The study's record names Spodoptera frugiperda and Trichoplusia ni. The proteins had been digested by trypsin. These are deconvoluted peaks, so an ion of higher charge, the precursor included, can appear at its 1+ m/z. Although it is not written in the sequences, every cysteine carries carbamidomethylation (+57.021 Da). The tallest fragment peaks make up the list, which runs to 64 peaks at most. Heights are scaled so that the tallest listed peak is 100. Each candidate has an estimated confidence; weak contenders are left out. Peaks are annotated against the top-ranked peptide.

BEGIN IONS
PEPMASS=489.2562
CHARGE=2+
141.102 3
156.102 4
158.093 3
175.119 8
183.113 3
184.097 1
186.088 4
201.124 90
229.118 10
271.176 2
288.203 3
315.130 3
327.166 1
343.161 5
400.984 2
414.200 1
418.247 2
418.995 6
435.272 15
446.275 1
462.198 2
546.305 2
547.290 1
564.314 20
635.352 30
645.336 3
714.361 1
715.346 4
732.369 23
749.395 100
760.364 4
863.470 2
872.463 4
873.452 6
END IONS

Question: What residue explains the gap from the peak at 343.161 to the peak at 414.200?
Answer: Spacing 71.039 -> alanine (A), residue mass 71.037.

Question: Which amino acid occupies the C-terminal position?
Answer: Arginine, i.e. R.

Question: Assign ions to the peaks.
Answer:
y1-NH3: 158.09
y1: 175.12
internal NA: 186.09
a2: 201.12
b2: 229.12
y2-NH3: 271.18
y2: 288.20
internal NAE: 315.13
b3: 343.16
b4: 414.20
y3-NH3: 418.25
y3: 435.27
internal NAEF: 462.20
y4-H2O: 546.31
y4-NH3: 547.29
y4: 564.31
y5: 635.35
y6-NH3: 732.37
y6: 749.40

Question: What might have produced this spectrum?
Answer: DINAEFIR
Reliability: 99%

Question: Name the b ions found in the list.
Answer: b2, b3 and b4.

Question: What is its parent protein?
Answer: Spectrin beta chain, non-erythrocytic 1 isoform X1 (LOC113507246, A0A7E5WZP3, Trichoplusia ni), residues 3959 to 3966.

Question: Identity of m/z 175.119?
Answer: The signal at m/z 175.119 corresponds to y1, namely the last residue (R), charge 1+.

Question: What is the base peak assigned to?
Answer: The m/z 749.395 peak is y6, meaning the last 6 residues (NAEFIR), charge 1+.